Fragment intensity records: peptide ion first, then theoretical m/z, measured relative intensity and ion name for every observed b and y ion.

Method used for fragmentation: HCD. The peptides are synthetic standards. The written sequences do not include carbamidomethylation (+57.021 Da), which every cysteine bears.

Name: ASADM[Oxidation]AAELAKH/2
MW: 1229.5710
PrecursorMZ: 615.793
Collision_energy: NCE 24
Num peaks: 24
156.077 100 y1
159.076 15 b2
230.114 2 b3
284.172 23 y2
345.140 19 b4
355.209 22 y3
443.726 21 y8^2+
468.293 18 y4
492.176 10 b5
501.240 41 y9^2+
536.758 84 y10^2+
563.213 11 b6
580.274 52 y11^2+
597.336 20 y5
634.250 8 b7
668.373 26 y6
739.410 24 y7
763.293 8 b8
876.377 10 b9
886.445 12 y8
947.414 12 b10
1001.472 11 y9
1072.509 6 y10
1075.509 8 b11

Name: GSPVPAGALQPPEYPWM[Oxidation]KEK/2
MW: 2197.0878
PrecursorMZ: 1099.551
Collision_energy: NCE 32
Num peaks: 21
242.114 13 b3
341.182 12 b4
509.272 3 b6
637.330 4 b8
660.818 6 y10^2+
750.414 7 b9
781.390 3 y12^2+
834.418 20 y6
878.473 21 b10
929.464 25 y16^2+
997.481 10 y7
1027.524 5 y18^2+
1071.040 3 y19^2+
1126.524 4 y8
1223.577 8 y9
1320.629 100 y10
1364.684 3 b14
1448.688 4 y11
1561.772 6 y12
1689.830 3 y14
1857.920 14 y16

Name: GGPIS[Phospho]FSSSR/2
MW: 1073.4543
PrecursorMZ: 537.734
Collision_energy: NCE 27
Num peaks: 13
115.050 1 b2
175.119 4 y1
212.103 17 b3
262.151 2 y2
325.187 7 b4
349.183 13 y3
436.215 26 y4
480.713 100 y8^2+
509.224 7 y9^2+
583.283 25 y5
750.282 40 y6
863.366 3 y7
960.419 1 y8

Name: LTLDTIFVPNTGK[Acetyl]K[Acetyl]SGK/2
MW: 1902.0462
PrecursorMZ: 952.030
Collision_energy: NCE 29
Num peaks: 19
204.134 1 y2
215.139 9 b2
291.166 4 y3
328.223 2 b3
443.250 9 b4
461.272 9 y4
500.775 2 y9^2+
544.298 8 b5
631.377 2 y5
657.382 5 b6
688.399 4 y6
789.446 5 y7
804.450 3 b7
903.489 4 y8
1000.542 100 y9
1099.611 17 y10
1246.679 24 y11
1359.763 4 y12
1460.811 2 y13

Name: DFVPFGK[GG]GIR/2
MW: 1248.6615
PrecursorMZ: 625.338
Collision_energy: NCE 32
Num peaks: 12
175.119 2 y1
263.103 44 b2
345.224 2 y3
362.171 3 b3
396.230 1 y6^2+
444.756 63 y7^2+
494.290 4 y8^2+
587.362 1 y4
644.384 13 y5
791.452 13 y6
888.505 100 y7
987.573 3 y8

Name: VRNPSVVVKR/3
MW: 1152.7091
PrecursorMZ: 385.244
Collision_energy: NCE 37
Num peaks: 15
175.119 70 y1
201.645 2 y3^2+
251.179 5 y4^2+
256.177 15 b2
277.656 3 b5^2+
303.214 28 y2
370.220 100 b3
402.282 70 y3
501.351 81 y4
527.828 2 y9^2+
554.305 47 b5
600.419 29 y5
653.373 22 b6
687.451 8 y6
752.441 3 b7

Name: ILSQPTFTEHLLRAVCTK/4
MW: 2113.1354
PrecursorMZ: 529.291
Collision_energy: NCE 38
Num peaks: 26
147.113 48 y1
227.175 51 b2
248.160 25 y2
314.207 8 b3
366.546 5 y9^3+
408.191 52 y3
424.245 8 y7^2+
442.266 4 b4
480.787 12 y8^2+
492.266 5 y12^3+
507.260 12 y4
549.316 62 y9^2+
558.299 17 y14^3+
578.297 13 y5
613.837 27 y10^2+
664.361 60 y11^2+
734.398 27 y6
737.895 81 y12^2+
788.419 78 y13^2+
836.946 100 y14^2+
847.482 40 y7
960.566 38 y8
1097.625 37 y9
1226.667 10 y10
1327.715 16 y11
1474.783 6 y12

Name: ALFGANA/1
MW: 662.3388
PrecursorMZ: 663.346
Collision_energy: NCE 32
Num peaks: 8
185.128 79 b2
204.098 100 y2
275.135 26 y3
332.156 28 y4
332.197 15 b3
389.218 71 b4
460.255 32 b5
479.225 49 y5

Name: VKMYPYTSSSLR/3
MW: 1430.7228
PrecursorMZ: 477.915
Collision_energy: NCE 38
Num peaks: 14
175.119 43 y1
228.171 8 b2
288.203 10 y2
359.211 7 b3
375.235 22 y3
455.735 1 y8^2+
462.267 56 y4
522.274 14 b4
549.299 100 y5
619.327 8 b5
650.347 72 y6
782.391 2 b6
813.410 10 y7
910.463 5 y8